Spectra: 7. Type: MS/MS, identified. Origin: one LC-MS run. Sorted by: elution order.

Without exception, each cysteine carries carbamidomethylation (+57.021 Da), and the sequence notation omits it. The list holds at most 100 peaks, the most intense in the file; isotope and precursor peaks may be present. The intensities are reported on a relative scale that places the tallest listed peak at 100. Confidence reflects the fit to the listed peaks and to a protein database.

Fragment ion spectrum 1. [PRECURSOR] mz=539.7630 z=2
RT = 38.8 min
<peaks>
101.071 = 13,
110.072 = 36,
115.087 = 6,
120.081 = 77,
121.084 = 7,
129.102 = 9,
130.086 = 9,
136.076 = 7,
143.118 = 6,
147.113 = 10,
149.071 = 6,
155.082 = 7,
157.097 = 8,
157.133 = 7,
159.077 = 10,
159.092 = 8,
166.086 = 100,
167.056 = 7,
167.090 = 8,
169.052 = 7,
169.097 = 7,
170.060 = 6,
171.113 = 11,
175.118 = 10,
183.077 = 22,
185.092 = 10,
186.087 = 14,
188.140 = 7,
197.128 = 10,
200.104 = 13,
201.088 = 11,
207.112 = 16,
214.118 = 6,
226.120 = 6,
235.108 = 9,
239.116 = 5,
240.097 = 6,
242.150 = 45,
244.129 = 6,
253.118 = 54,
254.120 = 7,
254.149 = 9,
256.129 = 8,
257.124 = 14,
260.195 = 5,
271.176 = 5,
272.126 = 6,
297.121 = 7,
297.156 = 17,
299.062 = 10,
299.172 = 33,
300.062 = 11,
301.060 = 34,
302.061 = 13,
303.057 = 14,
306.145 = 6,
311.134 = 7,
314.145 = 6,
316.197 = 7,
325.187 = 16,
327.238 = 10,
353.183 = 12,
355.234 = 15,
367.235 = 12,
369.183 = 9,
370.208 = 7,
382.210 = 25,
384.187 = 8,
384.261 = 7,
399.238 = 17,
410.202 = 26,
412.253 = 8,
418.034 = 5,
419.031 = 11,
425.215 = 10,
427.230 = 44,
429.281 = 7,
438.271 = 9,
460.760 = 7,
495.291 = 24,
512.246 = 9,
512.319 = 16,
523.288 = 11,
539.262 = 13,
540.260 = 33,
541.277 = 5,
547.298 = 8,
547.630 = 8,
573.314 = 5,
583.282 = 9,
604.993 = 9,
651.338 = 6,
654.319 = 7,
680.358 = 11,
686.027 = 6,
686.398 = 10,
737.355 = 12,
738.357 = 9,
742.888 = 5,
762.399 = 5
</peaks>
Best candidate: SPAQQAATASF
Assignment confidence: confident, 99%
Source protein: Uncharacterized protein (CHLRE_08g375050v5, A8IZF3)
Fragment assignments: 101.071 = imm(Q); 120.081 = imm(F); 121.084 = imm(F) iso1; 157.097 = a2; 166.086 = y1; 167.090 = y1 iso1; 185.092 = b2; 226.120 = internal AAT-H2O; 235.108 = y2-H2O; 244.129 = internal AAT; 253.118 = y2; 254.120 = y2 iso1; 256.129 = b3; 297.156 = internal PAQ; 306.145 = y3-H2O; 384.187 = b4; 425.215 = internal PAQQ; 512.246 = b5; 583.282 = b6; 654.319 = b7; 737.355 = b8-H2O; 738.357 = b8-H2O iso1

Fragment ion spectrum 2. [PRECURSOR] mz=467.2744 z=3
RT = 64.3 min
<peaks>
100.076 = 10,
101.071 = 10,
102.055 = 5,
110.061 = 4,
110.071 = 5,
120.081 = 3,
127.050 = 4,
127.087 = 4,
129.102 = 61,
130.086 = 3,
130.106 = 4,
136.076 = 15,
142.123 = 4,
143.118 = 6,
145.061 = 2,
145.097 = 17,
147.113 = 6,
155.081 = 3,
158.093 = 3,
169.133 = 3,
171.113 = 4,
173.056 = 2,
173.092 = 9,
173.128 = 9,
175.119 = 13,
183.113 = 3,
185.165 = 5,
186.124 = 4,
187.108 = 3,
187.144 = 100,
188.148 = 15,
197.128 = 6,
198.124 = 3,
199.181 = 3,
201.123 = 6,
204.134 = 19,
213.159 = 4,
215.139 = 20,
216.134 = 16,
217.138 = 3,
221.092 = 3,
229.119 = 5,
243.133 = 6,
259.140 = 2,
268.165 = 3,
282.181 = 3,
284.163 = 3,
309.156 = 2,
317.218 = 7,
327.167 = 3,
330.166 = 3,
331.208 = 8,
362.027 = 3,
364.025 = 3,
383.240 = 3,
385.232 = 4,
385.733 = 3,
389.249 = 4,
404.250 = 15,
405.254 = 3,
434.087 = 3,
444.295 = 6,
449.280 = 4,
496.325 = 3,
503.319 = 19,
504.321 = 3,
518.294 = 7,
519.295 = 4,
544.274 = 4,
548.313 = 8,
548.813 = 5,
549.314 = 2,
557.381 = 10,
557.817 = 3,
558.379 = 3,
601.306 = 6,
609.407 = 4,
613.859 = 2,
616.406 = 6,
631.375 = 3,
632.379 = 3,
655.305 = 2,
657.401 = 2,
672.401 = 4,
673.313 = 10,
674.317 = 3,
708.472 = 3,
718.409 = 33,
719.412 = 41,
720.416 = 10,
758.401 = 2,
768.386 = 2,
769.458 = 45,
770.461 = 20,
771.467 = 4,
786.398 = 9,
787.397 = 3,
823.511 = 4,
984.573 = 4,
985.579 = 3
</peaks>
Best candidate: ATIESKPDILGVR with an M+1 precursor
Assignment confidence: probable, 90%
Source protein: Uncharacterized protein (CHLRE_16g650450v5, A0A2K3CSS5)
Fragment assignments: 102.055 = imm(E); 145.097 = a2; 155.081 = b2-H2O; 158.093 = y1-NH3; 173.092 = b2; 175.119 = y1; 268.165 = b3-H2O; 331.208 = y3; 385.232 = y7++; 385.733 = y7++ iso1; 444.295 = y4; 449.280 = y8++; 548.313 = y10-H2O++; 548.813 = y10-H2O++ iso1; 549.314 = y10-H2O++ iso2; 557.381 = y5; 558.379 = y5 iso1; 613.859 = y11++; 672.401 = y6; 769.458 = y7; 770.461 = y7 iso1; 771.467 = y7 iso2; 984.573 = y9; 985.579 = y9 iso1

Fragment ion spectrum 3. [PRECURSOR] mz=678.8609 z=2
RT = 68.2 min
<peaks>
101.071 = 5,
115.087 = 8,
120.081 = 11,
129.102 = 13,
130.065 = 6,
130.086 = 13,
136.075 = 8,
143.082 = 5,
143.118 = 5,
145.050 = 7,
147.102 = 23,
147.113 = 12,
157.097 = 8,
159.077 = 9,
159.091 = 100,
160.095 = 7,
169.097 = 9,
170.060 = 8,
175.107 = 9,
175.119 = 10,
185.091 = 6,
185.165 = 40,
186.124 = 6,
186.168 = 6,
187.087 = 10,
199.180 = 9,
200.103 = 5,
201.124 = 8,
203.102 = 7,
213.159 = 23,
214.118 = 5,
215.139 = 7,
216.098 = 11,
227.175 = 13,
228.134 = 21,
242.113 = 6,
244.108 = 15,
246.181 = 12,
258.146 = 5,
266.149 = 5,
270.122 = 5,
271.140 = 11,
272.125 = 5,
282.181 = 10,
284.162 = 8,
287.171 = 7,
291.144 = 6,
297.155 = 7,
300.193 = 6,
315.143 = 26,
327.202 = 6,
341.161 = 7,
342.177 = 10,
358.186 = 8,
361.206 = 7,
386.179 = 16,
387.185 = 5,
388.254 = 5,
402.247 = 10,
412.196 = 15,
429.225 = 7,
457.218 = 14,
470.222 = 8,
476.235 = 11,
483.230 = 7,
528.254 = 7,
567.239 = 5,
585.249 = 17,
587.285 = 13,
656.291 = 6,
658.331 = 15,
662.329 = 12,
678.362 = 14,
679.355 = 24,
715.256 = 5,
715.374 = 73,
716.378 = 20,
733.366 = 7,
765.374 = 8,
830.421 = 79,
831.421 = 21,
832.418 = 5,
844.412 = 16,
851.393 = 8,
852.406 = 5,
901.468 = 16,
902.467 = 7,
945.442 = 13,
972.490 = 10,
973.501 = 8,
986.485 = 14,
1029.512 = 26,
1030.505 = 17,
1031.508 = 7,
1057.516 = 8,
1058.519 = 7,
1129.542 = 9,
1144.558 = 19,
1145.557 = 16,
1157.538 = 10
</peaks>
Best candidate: VLSAGVDPTDNLR
Assignment confidence: confident, 99%
Source protein: Dynein-1-beta heavy chain, flagellar inner arm I1 complex (DHC10, Q9MBF8)
Fragment assignments: 175.119 = y1; 185.165 = a2; 186.168 = a2 iso1; 213.159 = b2; 216.098 = internal SAG; 228.134 = internal AGV; 272.125 = internal GVD; 282.181 = b3-H2O; 300.193 = b3; 358.186 = y6++; 402.247 = y3; 715.374 = y6; 716.378 = y6 iso1; 986.485 = y9; 1057.516 = y10; 1058.519 = y10 iso1; 1144.558 = y11; 1145.557 = y11 iso1

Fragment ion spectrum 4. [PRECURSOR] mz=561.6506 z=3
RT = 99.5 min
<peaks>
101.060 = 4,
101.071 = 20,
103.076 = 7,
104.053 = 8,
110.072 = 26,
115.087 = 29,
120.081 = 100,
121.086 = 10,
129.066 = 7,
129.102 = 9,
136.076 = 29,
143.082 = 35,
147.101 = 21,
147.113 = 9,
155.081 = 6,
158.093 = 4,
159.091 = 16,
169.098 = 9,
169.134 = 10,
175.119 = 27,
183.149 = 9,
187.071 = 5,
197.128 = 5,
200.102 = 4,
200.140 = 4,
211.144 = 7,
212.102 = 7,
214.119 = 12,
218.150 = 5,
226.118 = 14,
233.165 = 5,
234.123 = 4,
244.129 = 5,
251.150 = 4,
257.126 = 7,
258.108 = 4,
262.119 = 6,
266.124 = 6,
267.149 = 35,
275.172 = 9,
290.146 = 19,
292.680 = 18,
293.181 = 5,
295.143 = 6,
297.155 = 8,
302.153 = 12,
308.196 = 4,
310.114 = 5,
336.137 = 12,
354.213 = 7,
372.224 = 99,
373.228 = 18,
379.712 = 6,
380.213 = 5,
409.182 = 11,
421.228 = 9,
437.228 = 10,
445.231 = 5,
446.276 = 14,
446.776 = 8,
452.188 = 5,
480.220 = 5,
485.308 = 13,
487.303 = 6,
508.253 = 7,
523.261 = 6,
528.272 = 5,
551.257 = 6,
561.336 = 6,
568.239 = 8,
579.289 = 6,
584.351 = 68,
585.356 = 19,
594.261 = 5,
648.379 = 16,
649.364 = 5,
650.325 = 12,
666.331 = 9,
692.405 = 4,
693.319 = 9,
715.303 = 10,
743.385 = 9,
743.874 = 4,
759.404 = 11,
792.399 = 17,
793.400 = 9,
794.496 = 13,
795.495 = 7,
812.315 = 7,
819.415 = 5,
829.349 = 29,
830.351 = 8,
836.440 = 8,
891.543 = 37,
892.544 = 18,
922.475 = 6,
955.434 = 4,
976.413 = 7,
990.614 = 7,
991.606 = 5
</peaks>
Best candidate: AAAAN[+0.9840]GHVVPPLPAQLR
Assignment confidence: probable, 95%
Source protein: Uncharacterized protein (CHLRE_03g161550v5, A8IFZ1)
Fragment assignments: 101.071 = imm(Q); 110.072 = imm(H); 115.087 = a2; 143.082 = b2; 158.093 = y1-NH3; 175.119 = y1; 214.119 = b3; 258.108 = internal AAN[+0.9840]; 267.149 = b4-H2O; 292.680 = y5++; 293.181 = y5++ iso1; 297.155 = internal PAQ; 308.196 = internal PPL; 310.114 = internal N[+0.9840]GH; 409.182 = internal N[+0.9840]GHV; 445.231 = b10++; 446.276 = y8++; 446.776 = y8++ iso1; 487.303 = y4; 584.351 = y5; 585.356 = y5 iso1; 594.261 = b7; 792.399 = b9; 793.400 = b9 iso1; 794.496 = y7; 795.495 = y7 iso1; 891.543 = y8; 892.544 = y8 iso1; 990.614 = y9

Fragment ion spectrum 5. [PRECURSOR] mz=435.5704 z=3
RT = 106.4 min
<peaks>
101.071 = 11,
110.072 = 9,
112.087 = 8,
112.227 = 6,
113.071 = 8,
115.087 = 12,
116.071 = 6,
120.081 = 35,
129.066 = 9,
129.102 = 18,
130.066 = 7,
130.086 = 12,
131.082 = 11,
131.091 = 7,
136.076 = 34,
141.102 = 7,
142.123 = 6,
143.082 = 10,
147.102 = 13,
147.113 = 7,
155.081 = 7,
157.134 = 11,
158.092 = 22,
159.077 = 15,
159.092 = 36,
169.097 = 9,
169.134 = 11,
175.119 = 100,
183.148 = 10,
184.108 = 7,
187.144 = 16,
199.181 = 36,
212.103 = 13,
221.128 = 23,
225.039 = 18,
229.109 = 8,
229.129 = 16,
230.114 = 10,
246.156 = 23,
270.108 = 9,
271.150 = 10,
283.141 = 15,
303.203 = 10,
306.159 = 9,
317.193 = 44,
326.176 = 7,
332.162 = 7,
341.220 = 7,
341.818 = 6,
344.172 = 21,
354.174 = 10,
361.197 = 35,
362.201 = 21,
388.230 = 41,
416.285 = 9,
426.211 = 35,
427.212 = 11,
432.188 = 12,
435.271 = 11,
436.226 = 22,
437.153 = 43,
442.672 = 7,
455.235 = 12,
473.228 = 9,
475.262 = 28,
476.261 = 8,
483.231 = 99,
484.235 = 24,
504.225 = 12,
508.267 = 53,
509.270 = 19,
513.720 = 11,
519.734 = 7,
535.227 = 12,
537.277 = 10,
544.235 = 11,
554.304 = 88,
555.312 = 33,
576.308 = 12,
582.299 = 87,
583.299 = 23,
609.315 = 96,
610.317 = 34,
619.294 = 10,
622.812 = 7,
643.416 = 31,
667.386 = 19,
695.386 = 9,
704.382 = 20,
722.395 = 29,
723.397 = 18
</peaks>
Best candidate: RPGDGVLTFWR with an M+1 precursor
Assignment confidence: confident, 99%
Fragment assignments: 112.087 = imm(R-NH3); 120.081 = imm(F); 155.081 = internal PG; 158.092 = y1-NH3; 159.092 = imm(W); 175.119 = y1; 270.108 = internal PGD; 283.141 = b6-NH3++; 344.172 = y2-NH3; 361.197 = y2; 426.211 = b4; 427.212 = b4 iso1; 455.235 = a5; 483.231 = b5; 484.235 = b5 iso1; 508.267 = y3; 509.270 = y3 iso1; 554.304 = a6; 555.312 = a6 iso1; 582.299 = b6; 583.299 = b6 iso1; 609.315 = y4; 610.317 = y4 iso1; 667.386 = a7; 695.386 = b7; 704.382 = y5-H2O; 722.395 = y5; 723.397 = y5 iso1

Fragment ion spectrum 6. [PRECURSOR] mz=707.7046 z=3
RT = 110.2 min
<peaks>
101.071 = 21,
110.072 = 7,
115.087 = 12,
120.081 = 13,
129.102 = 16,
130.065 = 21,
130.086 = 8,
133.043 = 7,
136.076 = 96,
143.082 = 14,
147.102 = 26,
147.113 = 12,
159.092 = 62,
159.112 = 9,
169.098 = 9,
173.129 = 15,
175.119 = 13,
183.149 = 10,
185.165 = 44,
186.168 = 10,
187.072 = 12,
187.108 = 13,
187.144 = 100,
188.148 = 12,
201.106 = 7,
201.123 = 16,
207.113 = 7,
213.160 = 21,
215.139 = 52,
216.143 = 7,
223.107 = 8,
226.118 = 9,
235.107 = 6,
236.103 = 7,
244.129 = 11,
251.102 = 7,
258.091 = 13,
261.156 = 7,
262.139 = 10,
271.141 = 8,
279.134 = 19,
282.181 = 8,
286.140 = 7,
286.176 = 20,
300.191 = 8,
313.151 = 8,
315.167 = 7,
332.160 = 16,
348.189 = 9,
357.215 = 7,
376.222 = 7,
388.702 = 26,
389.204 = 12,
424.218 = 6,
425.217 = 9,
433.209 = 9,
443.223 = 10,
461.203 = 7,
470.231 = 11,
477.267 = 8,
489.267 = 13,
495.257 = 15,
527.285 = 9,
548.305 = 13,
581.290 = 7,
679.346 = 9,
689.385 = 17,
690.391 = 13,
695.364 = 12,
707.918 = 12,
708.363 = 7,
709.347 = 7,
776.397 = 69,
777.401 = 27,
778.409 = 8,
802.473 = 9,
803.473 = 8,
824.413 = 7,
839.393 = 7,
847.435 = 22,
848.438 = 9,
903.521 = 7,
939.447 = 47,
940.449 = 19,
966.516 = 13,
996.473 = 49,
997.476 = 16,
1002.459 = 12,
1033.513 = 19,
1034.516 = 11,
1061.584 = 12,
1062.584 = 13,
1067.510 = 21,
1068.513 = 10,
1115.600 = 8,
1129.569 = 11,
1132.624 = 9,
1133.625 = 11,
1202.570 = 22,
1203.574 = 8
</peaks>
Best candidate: TLAATSPCSVAGTTLTVNLDK with an M+1 precursor
Assignment confidence: confident, 99%
Fragment assignments: 129.102 = y1-H2O; 130.086 = y1-NH3; 133.043 = imm(C(cam)); 147.113 = y1; 187.144 = a2; 188.148 = a2 iso1; 215.139 = b2; 216.143 = b2 iso1; 244.129 = y2-H2O; 262.139 = y2; 286.140 = internal TSP; 286.176 = b3; 315.167 = internal TVN; 357.215 = b4; 489.267 = y4; 527.285 = b6-H2O; 689.385 = y6; 690.391 = y6 iso1; 802.473 = y7; 803.473 = y7 iso1; 903.521 = y8; 1061.584 = y10; 1062.584 = y10 iso1; 1115.600 = y11-NH3; 1132.624 = y11; 1133.625 = y11 iso1

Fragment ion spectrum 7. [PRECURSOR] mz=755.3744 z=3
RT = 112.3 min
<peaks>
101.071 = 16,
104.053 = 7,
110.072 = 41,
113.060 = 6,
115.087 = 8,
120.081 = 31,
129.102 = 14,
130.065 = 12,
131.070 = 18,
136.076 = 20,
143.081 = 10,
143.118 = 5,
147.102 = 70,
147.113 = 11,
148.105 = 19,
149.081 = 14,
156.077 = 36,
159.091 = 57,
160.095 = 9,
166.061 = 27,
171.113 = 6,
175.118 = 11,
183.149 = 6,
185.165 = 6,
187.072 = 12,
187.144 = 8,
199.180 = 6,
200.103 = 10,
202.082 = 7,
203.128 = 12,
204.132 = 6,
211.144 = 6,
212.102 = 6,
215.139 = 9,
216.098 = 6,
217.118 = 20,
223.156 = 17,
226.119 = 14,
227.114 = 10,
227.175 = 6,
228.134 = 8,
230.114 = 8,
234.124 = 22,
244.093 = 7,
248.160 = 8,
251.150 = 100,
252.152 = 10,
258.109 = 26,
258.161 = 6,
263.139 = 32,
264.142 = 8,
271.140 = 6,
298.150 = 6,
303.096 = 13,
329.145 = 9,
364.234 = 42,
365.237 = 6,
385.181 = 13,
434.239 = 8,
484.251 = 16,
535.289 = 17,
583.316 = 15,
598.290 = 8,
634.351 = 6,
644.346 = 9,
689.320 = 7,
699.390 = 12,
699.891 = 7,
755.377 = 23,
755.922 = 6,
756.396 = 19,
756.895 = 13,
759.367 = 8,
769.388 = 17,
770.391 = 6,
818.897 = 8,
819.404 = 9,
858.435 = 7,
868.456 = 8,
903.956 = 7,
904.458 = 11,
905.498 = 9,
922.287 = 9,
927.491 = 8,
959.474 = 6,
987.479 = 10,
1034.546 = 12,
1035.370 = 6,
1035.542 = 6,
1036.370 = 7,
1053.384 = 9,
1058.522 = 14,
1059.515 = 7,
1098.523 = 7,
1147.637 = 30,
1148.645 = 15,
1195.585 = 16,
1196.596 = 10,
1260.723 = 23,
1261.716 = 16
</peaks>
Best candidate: ADAAQAVVDQVHAEVDAAQGAAR with an M+1 precursor
Assignment confidence: confident, 98%
Source protein: Dynein heavy chain (CHLRE_01g021950v5, A0A2K3E6A9)
Fragment assignments: 101.071 = imm(Q); 110.072 = imm(H); 175.118 = y1; 187.072 = b2; 230.114 = a3; 258.109 = b3; 329.145 = b4; 598.290 = y12++; 644.346 = y7; 759.367 = y8; 818.897 = y16++; 819.404 = y16++ iso1; 858.435 = y9; 868.456 = y17++; 903.956 = y18++; 904.458 = y18++ iso1; 959.474 = y19-NH3++; 987.479 = y10; 1058.522 = y11; 1195.585 = y12; 1196.596 = y12 iso1

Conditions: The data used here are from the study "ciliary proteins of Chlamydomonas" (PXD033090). The sample comes from Chlamydomonas reinhardtii. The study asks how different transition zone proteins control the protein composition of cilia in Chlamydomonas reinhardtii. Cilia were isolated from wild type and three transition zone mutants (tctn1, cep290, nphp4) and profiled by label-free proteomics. Digest: trypsin. Instrument = Q Exactive HF; fragmentation = HCD.